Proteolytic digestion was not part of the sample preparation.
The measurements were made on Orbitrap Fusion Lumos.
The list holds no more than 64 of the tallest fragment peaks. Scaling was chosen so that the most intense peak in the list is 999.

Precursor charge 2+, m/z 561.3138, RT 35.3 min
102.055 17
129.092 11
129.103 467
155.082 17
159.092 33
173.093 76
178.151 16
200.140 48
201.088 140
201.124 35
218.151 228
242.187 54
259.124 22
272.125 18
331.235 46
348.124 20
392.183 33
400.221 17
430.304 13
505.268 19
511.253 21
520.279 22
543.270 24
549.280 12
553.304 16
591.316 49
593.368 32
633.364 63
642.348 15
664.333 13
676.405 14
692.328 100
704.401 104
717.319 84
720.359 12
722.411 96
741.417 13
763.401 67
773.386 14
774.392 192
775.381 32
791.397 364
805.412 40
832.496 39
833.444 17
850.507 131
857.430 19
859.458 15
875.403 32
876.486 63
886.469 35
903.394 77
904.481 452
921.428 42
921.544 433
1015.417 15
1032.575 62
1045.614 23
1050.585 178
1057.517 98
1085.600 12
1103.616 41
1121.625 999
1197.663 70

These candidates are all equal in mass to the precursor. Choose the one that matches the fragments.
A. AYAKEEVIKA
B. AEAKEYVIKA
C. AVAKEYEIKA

Option: B; peptide: AEAKEYVIKA.

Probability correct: 99%
Assignments: 218.151 y2 +KA, 331.235 y3 +I, 430.304 y4 +V, 593.368 y5 +Y, 722.411 y6 +E, 850.507 y7 +K, 921.544 y8 +A, 1050.585 y9 +E, 201.088 b2 +AE, 272.125 b3 +A, 400.221 b4 +K, 692.328 b6 +EY, 791.397 b7 +V, 904.481 b8 +I, 1032.575 b9 +K, 200.140 y2-18, 201.124 y2-17, 704.401 y6-18, 832.496 y7-18, 511.253 b5-18, 773.386 b7-18, 886.469 b8-18, 173.093 a2, 664.333 a6, 763.401 a7, 876.486 a8, 1121.625 parent, 242.187 int IK, 392.183 int EYV, 505.268 int EYVI, 520.279 int KEYV, 102.055 Imm-E
Likely interfering peptide: AEM(+15.99)PQNYRP, 2+, precursor 561.26. Ions: 348.124 b3, 549.280 y4, 774.392 y6, 921.428 y7